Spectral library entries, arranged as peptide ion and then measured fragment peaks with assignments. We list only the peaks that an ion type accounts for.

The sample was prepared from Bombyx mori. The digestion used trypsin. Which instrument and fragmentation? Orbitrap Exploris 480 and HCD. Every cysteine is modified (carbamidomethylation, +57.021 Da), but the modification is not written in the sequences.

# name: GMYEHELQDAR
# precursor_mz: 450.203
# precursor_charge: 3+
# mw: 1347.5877
158.093:7.7 = y1-17, 161.075:49.5 = a2, 175.120:24.5 = y1, 189.070:9.2 = b2, 229.131:5.3 = y2-17
239.114:7.6 = int EH-28, 242.151:2.9 = int LQ, 246.157:100.0 = y2, 249.099:18.4 = int EH-18, 265.119:14.1 = int YE-28
267.110:30.1 = int EH, 293.115:4.7 = int YE, 344.161:2.6 = y3-17, 361.185:15.3 = y3, 378.141:5.6 = int EHE-18
396.151:5.4 = int EHE, 412.161:5.6 = int YEH-18, 426.207:3.1 = y7-17(2+), 430.173:16.2 = int YEH, 434.718:40.0 = y7(2+)
472.216:6.1 = y4-17, 489.243:18.6 = y4, 490.239:9.1 = y8-18(2+), 499.239:4.9 = y8(2+), 559.216:10.3 = int YEHE
580.772:12.3 = y9(2+), 602.328:35.3 = y5, 713.360:5.1 = y6-18, 714.350:4.8 = y6-17, 731.370:46.7 = y6
868.430:20.5 = y7, 997.470:3.8 = y8
//
Probability: 0.99

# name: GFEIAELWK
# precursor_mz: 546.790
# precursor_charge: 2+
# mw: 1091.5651
120.081:74.4 = Imm-F, 129.102:7.9 = y1-18, 130.086:7.4 = y1-17, 147.113:13.8 = y1, 157.135:1.8 = int IA-28
159.092:14.9 = Imm-W, 177.103:100.0 = a2, 185.129:5.2 = int IA, 201.088:10.1 = int AE, 205.098:33.4 = b2
215.139:7.1 = int EI-28, 225.124:1.8 = int EI-18, 243.133:3.9 = int EI, 249.124:2.3 = int FE-28, 272.176:2.8 = int LW-28
277.120:2.3 = int FE, 296.161:3.9 = int EIA-18, 300.172:4.2 = int LW, 314.172:16.2 = int EIA, 316.167:2.8 = y2-17
333.193:26.4 = y2, 334.141:8.2 = b3, 427.258:2.6 = int IAEL, 443.215:6.3 = int EIAE, 446.278:11.1 = y3
500.252:3.0 = b5-18, 557.307:3.4 = y4-18, 575.318:7.1 = y4, 629.292:1.4 = b6-18, 646.358:23.0 = y5
759.443:15.6 = y6, 870.475:3.9 = y7-18, 888.484:12.2 = y7
//
Probability: 0.99

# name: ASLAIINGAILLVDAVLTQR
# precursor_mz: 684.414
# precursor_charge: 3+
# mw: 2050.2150
159.077:7.0 = b2, 175.119:23.3 = y1, 185.129:8.8 = int LA, 185.166:7.7 = int LV-28, 199.182:10.7 = int II-28
213.161:6.1 = int LV, 215.102:9.2 = int VD, 227.175:12.0 = int II, 242.151:6.9 = int GAI, 243.110:11.6 = int NGA
244.166:13.7 = a3, 254.151:39.3 = b3-18, 272.161:25.0 = b3, 303.177:9.7 = y2, 315.205:5.6 = a4
343.198:38.6 = b4, 356.192:18.2 = int INGA, 387.202:5.9 = y3-17, 404.226:36.1 = y3, 428.290:5.7 = a5
438.273:5.6 = b5-18, 456.283:19.9 = b5, 517.311:52.0 = y4, 569.368:5.6 = b6, 616.380:42.1 = y5
687.416:49.0 = y6, 784.427:11.6 = y7-18, 793.461:6.2 = b9-18, 794.441:9.9 = b9-17, 802.444:100.0 = y7
811.471:18.2 = b9, 901.512:67.6 = y8, 907.535:9.5 = b10-17, 924.556:24.1 = b10, 1014.600:36.7 = y9
1037.643:10.5 = b11, 1127.678:30.8 = y10, 1240.755:9.2 = y11
//
Probability: 0.99

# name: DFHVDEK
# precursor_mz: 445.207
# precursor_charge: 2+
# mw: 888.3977
101.107:6.1 = Imm-K, 102.055:23.8 = Imm-E, 110.072:100.0 = Imm-H, 120.081:38.8 = Imm-F, 129.103:96.8 = y1-18
130.087:47.7 = y1-17, 147.113:60.4 = y1, 209.141:16.0 = int HV-28, 235.109:64.6 = a2, 237.135:20.5 = int HV
258.145:77.3 = y2-18, 276.156:53.6 = y2, 285.136:12.7 = int FH, 314.159:32.6 = y5(2+), 352.163:39.6 = int HVD
382.153:18.4 = b3-18, 387.694:9.1 = y6(2+), 391.184:19.5 = y3, 400.163:55.1 = b3, 481.206:11.3 = int HVDE
490.253:28.0 = y4, 499.229:22.9 = b4, 614.258:29.4 = b5, 627.312:30.7 = y5
//
Probability: 0.99

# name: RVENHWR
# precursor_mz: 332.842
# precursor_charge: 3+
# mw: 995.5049
110.071:100.0 = Imm-H, 112.087:13.7 = Imm-R-17, 120.081:20.6 = b2-17(2+), 157.109:6.2 = y1-18, 158.093:9.3 = y1-17
159.092:20.8 = Imm-W, 175.119:50.7 = y1, 228.184:7.5 = a2, 249.633:26.0 = y3(2+), 256.177:9.2 = b2
298.143:6.0 = y4-17(2+), 310.154:7.9 = b5-17(2+), 327.169:48.7 = parent-17(3+), 344.173:8.6 = y2-17, 357.225:9.0 = a3
361.199:77.2 = y2, 471.269:9.9 = a4, 482.237:7.0 = b4-17, 498.262:9.5 = y3, 499.264:36.9 = b4
//
Probability: 0.98